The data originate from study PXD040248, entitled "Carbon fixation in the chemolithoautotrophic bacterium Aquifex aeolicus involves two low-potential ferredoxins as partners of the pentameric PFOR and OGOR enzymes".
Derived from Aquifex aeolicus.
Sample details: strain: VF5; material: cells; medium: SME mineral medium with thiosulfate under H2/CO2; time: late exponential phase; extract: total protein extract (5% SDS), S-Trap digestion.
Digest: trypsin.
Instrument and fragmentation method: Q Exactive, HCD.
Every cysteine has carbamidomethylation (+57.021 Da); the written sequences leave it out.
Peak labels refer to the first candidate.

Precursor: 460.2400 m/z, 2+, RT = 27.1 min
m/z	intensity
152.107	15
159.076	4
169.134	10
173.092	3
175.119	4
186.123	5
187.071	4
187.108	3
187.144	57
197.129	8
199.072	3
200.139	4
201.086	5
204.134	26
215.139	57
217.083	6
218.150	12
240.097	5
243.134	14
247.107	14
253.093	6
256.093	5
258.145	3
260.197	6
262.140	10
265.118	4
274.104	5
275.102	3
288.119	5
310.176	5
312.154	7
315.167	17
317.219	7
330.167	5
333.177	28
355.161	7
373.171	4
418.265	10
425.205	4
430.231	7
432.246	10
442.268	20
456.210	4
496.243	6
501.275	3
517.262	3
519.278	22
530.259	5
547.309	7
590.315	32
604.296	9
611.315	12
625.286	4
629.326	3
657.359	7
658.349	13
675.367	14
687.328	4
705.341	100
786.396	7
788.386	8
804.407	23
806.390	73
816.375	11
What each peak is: y_7 705.34; y_8 806.39; b_2 215.14; a_2 187.14; y_6 590.32; y_3 333.18; y_2 204.13; y_5 519.28; y_3-H2O 315.17; y_4 432.25; b_2-H2O 197.13; y_8-H2O 788.39; b_3-H2O 312.15; TD internal 217.08; DAS-H2O internal 256.09; DAS internal 274.10; y_2-H2O 186.12; b_3 330.17; TDA internal 288.12; DA internal 187.07; DASV internal 373.17; y_7-H2O 687.33; AS internal 159.08; ASV internal 258.15; TD-H2O internal 199.07; y_2-NH3 187.11
Best hit: LTDASVEGK [0.99]
Mods: none
Share of listed intensity explained: 62%
Source protein: DNA-directed RNA polymerase subunit beta' (rpoC, O67763)
Residues: 1517-1525
Precursor neutral mass: 918.465 Da
Cleavage: one end was not made by the enzyme